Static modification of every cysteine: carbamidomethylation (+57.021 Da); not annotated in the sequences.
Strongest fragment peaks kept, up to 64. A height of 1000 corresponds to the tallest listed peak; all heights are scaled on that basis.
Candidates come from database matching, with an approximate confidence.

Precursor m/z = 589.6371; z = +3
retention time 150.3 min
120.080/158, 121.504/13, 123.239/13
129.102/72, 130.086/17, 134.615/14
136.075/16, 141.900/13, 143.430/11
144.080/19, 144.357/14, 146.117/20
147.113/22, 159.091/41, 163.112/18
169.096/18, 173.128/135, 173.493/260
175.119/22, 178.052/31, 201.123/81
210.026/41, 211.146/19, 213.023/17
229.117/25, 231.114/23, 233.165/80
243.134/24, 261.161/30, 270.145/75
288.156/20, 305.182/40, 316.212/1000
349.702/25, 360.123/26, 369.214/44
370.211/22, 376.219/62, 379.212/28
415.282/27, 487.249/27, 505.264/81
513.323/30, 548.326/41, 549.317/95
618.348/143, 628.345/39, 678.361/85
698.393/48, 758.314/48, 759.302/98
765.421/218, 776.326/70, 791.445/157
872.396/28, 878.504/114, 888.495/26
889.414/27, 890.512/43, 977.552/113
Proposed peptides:
* QFAEENGLLFLEASAK - confident
Modifications: none | Formula: C80H123N19O26 | Theoretical neutral mass: 1765.8887 Da | Bonds covered: 8 of 15 | From protein: Ras-related protein Rab-14 (Rab14, Q91V41) | Species: Mus musculus | Precursor neutral mass: 1765.889 Da | Residues the ladder does not order: Q1-G7, S14-A15
Fragment ions:
120.080/158 <imm(F)>, 121.504/13 <?>, 123.239/13 <?>
129.102/72 <y1-H2O+>, 130.086/17 <y1-NH3+>, 134.615/14 <?>
136.075/16 <?>, 141.900/13 <?>, 143.430/11 <?>
144.080/19 <?>, 144.357/14 <?>, 146.117/20 <?>
147.113/22 <y1+>, 159.091/41 <?>, 163.112/18 <?>
169.096/18 <?>, 173.128/135 <?>, 173.493/260 <?>
175.119/22 <?>, 178.052/31 <?>, 201.123/81 <y2-NH3+>
210.026/41 <?>, 211.146/19 <?>, 213.023/17 <?>
229.117/25 <?>, 231.114/23 <?>, 233.165/80 <?>
243.134/24 <?>, 261.161/30 <?>, 270.145/75 <?>
288.156/20 <y3-NH3+>, 305.182/40 <y3+>, 316.212/1000 <?>
349.702/25 <?>, 360.123/26 <?>, 369.214/44 <?>
370.211/22 <?>, 376.219/62 <y4+>, 379.212/28 <?>
415.282/27 <?>, 487.249/27 <y5-H2O+>, 505.264/81 <y5+>
513.323/30 <?>, 548.326/41 <?>, 549.317/95 <?>
618.348/143 <y6+>, 628.345/39 <?>, 678.361/85 <?>
698.393/48 <?>, 758.314/48 <b7-H2O+>, 759.302/98 <b7-NH3+>
765.421/218 <y7+>, 776.326/70 <b7+>, 791.445/157 <?>
872.396/28 <b8-NH3+>, 878.504/114 <y8+>, 888.495/26 <?>
889.414/27 <b8+>, 890.512/43 <?>, 977.552/113 <?>

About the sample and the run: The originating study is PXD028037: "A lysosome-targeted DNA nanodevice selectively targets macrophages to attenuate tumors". Origin (species): Mus musculus. The study asks why tumor-associated macrophages cross-present antigens poorly, linking this to hyperactive lysosomal cysteine protease activity, and tests a lysosome-targeted DNA nanodevice (E64-DNA) that inhibits these proteases in mouse tumor models. Proteomics compared whole-cell lysates of M1 and M2 bone marrow-derived macrophages and sorted M1-like and M2-like tumor-associated macrophages. Cleaved with trypsin. The instrument was Orbitrap Fusion Lumos, and the fragmentation method was HCD.